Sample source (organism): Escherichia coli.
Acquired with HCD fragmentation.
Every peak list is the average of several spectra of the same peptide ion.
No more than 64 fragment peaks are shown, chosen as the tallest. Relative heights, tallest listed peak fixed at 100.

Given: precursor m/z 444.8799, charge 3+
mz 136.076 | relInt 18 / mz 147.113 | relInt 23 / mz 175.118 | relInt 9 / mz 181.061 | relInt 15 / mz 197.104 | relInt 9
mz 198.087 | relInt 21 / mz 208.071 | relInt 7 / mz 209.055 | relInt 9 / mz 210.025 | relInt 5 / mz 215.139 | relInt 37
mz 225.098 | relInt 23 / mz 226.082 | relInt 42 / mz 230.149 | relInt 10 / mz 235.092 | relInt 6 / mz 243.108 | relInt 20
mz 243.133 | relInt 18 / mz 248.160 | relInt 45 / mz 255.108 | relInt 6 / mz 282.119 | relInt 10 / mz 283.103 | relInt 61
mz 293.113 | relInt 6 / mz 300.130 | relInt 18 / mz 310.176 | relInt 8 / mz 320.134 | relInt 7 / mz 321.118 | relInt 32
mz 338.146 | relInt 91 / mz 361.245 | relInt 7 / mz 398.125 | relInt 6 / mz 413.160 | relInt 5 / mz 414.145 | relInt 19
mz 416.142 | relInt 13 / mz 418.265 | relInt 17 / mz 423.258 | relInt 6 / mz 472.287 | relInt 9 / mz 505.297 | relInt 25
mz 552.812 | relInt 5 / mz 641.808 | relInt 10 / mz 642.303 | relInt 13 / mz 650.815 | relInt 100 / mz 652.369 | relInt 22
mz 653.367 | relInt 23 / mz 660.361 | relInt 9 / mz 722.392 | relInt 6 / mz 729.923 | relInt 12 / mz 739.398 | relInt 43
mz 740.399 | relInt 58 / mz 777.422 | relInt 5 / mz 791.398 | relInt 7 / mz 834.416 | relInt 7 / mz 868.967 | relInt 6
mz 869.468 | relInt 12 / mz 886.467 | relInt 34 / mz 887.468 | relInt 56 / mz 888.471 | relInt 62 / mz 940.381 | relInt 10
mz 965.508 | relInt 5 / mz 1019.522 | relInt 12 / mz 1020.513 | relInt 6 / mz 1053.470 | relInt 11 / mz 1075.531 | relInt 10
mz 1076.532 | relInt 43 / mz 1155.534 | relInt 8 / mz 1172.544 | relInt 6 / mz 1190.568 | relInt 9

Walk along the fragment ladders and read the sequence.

The precursor has m/z 444.8799 and charge 3+, which gives a neutral mass of 1331.618 Da.

y series, C-terminal residue first, counted from water plus a proton (19.018):
y1 147.113: +128.095 = K
y2 248.160: +101.047 = T
y3 361.245: +113.085 = L/I
y4 418.265: +57.020 = G
y5 505.297: +87.032 = S
y6 652.369: +147.072 = F
y7 739.398: +87.029 = S
y8 886.467: +147.069 = F
Step from the final y ion to the whole peptide (MH+): 446.16 = a gap (residues unknown)

b ladder, starting at 1.007 for a proton, read from the N-terminus:
b2 243.108: +242.101 = a gap consistent with N + Q
b3 300.130: +57.022 = G

Given the precursor mass, the b ion at 300.130 and the y ion at 886.467 break bonds that are 147.04 apart: M(+15.99)

Combined: <gap 242.101>GM[Oxidation]FSFSGLTK. These steps give only the mass of each gap. L is written for L/I.

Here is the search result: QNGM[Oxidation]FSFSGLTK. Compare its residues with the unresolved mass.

The gap of 242.101 is QN, calculated 242.102.
Calculated mass 1331.618 Da; observed 1331.618 Da.

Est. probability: 99%
Labelled peaks: 147.113 y1+, 248.160 y2+, 361.245 y3+, 418.265 y4+, 505.297 y5+, 652.369 y6+, 739.398 y7+, 886.467 y8+, 243.108 b2+, 300.130 b3+, 230.149 y2-H2O+, 225.098 b2-H2O+, 226.082 b2-NH3+, 282.119 b3-H2O+, 283.103 b3-NH3+